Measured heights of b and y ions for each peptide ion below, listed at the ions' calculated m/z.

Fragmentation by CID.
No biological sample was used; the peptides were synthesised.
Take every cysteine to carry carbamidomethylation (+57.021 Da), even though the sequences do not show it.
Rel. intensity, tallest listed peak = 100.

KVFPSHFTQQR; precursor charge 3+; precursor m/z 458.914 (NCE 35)
574.2858,100 y9^2
623.8200,69 y10^2
500.7516,49 y8^2
532.2838,35 y4
679.3522,33 y5
408.7092,23 y6^2
340.1797,23 y5^2
348.6950,18 b6^2
422.2292,10 b7^2
431.2361,10 y3
696.3828,8 b6
452.2252,7 y7^2
559.3239,6 b5
1000.4959,3 y8
175.1190,3 y1
472.2918,3 b4
472.7531,3 b8^2
303.1775,3 y2
375.2391,2 b3
816.4111,2 y6
228.1707,2 b2
903.4431,2 y7
600.8116,2 b10^2
536.7823,1 b9^2
266.6455,1 y4^2
280.1656,1 b5^2
843.4512,1 b7
152.0924,1 y2^2
1072.5575,1 b9
216.1217,1 y3^2
188.1232,1 b3^2
944.4988,1 b8

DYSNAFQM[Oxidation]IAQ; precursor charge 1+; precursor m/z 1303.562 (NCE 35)
1157.4932,100 b10
1086.4561,94 b9
973.3720,28 b8
1188.5354,12 y10
938.4400,11 y8
826.3366,10 b7
1025.4720,9 y9
606.2916,8 y5
753.3600,4 y6
698.2780,4 b6
824.3971,3 y7
551.2096,2 b5
478.2330,1 y4
480.1725,1 b4
366.1296,1 b3

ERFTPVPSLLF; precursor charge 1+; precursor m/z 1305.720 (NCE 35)
1176.6776,100 y10
1140.6411,61 b10
576.3392,26 y5
1027.5571,11 b9
730.3882,9 b6
772.4603,7 y7
914.4730,5 b8
534.2671,3 b4
827.4410,2 b7
873.5081,2 y8
631.3198,1 b5
433.2194,1 b3
1020.5764,1 y9
675.4076,1 y6
479.2864,1 y4
392.2544,1 y3

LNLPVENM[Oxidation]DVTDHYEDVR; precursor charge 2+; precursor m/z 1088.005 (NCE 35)
818.3792,100 y6
819.8387,88 y13^2
1034.4537,76 y8
681.3203,40 y5
933.4061,38 y7
1133.5222,36 y9
1042.4874,34 b9
1509.6274,31 y12
518.2569,28 y4
1901.8221,16 b16
1248.5491,14 y10
974.4413,11 y16^2
1395.5845,11 y11
1494.6893,10 b13
666.3821,9 b6
389.2143,9 y3
755.3174,8 y12^2
1242.6035,8 b11
1834.7913,7 y15
927.4604,6 b8
698.2959,5 y11^2
1141.5558,4 b10
780.4250,3 b7
893.9012,3 b15^2
1786.7953,3 b15
341.2183,2 b3
829.3799,2 b14^2
951.4147,1 b16^2
1737.7384,1 y14
537.3395,1 b5

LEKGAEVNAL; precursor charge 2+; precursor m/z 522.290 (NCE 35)
456.7429,100 b9^2
727.3985,54 b7
499.2875,51 b5
628.3301,32 b6
801.4465,25 y8
841.4414,20 b8
416.2504,18 y4
421.2243,16 b8^2
317.1819,15 y3
203.1390,11 y2
912.4785,11 b9
243.1339,9 b2
371.2289,8 b3
673.3515,7 y7
545.2930,7 y5
428.2504,4 b4
364.2029,3 b7^2
930.4891,2 y9
401.2269,1 y8^2

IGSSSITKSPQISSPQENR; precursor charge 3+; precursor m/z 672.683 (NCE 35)
643.3158,100 y5
736.3786,78 y13^2
817.3799,71 y7
792.9207,51 y14^2
730.3478,43 y6
600.3351,38 b12^2
578.2913,32 y10^2
836.4366,28 y15^2
930.4639,23 y8
685.8548,20 y12^2
621.8073,17 y11^2
322.1616,16 y5^2
861.4677,15 b9
543.7931,14 b11^2
687.3672,13 b14^2
1086.5790,9 b11
545.2930,9 b6
1058.5225,8 y9
774.4356,8 b8
465.7356,8 y8^2
646.3406,7 b7
409.1936,7 y7^2
365.6776,7 y6^2
546.2631,6 y4
418.2045,6 y3
432.2089,5 b5
799.9229,5 b16^2
864.4442,5 b17^2
1199.6631,4 b12
289.1619,4 y2
958.5204,3 b10
258.1448,3 b3
1373.7271,3 b14
479.7638,3 b10^2
1242.6073,2 y11
345.1768,2 b4
1155.5753,2 y10
735.8936,1 b15^2
431.2375,1 b9^2
1286.6951,1 b13
209.6059,1 y3^2

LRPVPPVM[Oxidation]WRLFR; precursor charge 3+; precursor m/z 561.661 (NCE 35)
707.3948,100 y11^2
546.8048,22 b9^2
609.3342,20 y9^2
270.1924,19 b2
754.9316,14 b12^2
466.3136,13 b4
282.1868,12 b5^2
389.2296,7 y5^2
175.1190,6 y1
330.7132,6 b6^2
777.4518,6 y5
759.4875,6 b7
435.2714,6 y3
380.2474,5 b7^2
681.3973,5 b11^2
453.7651,5 b8^2
512.2815,4 y7^2
322.1874,3 y2
906.5229,3 b8
624.8553,3 b10^2
591.3726,3 y4
658.8685,3 y10^2
785.4454,2 y12^2
660.4191,2 b6
296.1899,2 y4^2
233.6604,1 b4^2
367.2452,1 b3
1023.5557,1 y7
218.1394,1 y3^2
924.4872,1 y6
1092.6023,1 b9
1217.6613,1 y9